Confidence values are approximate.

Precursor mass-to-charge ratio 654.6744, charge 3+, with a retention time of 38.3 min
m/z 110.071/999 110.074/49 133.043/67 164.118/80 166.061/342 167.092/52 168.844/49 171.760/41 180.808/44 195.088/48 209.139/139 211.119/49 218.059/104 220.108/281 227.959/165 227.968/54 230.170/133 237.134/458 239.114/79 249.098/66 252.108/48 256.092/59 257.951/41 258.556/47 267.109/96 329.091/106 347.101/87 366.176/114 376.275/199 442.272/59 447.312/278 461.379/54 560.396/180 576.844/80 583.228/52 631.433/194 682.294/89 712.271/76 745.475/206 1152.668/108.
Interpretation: VHEGC[+57.0215]VEPATHNALAK[+229.1629]
Confidence in the match: secure
Runners-up: n/a
Modifications: carbamidomethylation on C5 and a TMT 6/10/11-plex tag on K16 | Calculated mass: 1960.9992 Da | Share of listed intensity explained: 68% | Backbone bonds with an ion: 9 of 15 | From protein: Clathrin heavy chain (Chc, P29742) | Protein positions: 867-882 | Taxon: Drosophila melanogaster | Observed mass: 1961.001 Da | Residues whose order the peaks leave open: V1-H2, G4-C5, E7-H11
Annotated peaks: immonium H = 110.071, immonium C(cam) = 133.043, a2 = 209.139, internal TH-CO = 211.119, internal GC[+57.0215] = 218.059, tag ion = 230.170, b2 = 237.134, internal TH = 239.114, internal HE-H2O = 249.098, internal HN = 252.108, internal HE = 267.109, internal EGC[+57.0215]-H2O = 329.091, internal EGC[+57.0215] = 347.101, b3 = 366.176, y1 = 376.275, y2 = 447.312, y3 = 560.396, b5 = 583.228, y4 = 631.433, b6 = 682.294, y5 = 745.475

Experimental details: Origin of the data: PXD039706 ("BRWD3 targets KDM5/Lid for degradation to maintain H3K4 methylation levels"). The specimen is from Drosophila melanogaster. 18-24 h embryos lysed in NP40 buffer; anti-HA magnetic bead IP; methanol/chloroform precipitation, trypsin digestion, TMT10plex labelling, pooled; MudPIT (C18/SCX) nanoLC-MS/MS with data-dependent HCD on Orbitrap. Sample details: material: embryos; time: 18-24 h after egg laying; extract: anti-HA immunoprecipitation; mixed conditions: BRWD3-HA IP and Oregon-R control IP, 3 replicates each. enzyme=trypsin. Recorded with HCD fragmentation (instrument: Orbitrap Fusion).